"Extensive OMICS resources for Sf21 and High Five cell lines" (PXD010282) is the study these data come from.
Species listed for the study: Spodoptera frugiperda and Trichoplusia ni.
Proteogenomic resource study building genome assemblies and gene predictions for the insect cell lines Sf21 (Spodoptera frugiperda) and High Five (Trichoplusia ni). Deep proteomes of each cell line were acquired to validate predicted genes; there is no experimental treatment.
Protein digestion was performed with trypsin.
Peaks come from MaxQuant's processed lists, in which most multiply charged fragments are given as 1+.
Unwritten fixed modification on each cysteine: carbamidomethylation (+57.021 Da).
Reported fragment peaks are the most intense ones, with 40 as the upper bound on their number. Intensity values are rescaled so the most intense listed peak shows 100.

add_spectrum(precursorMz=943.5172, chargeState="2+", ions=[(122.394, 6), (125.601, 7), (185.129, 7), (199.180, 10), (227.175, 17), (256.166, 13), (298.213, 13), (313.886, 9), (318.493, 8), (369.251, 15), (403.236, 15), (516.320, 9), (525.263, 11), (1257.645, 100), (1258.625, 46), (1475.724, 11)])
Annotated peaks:
1257.645	y11
1475.724	y13
227.175	b2
199.180	a2
185.129	internal LA
256.166	internal LAA
298.213	internal LLA
369.251	internal LLAA
403.236	internal LAAF
525.263	internal PEAVQ
Match: LLLAAFPEAVQQETVEK
Confidence: weak, 60%
Measured neutral mass: 1885.020 Da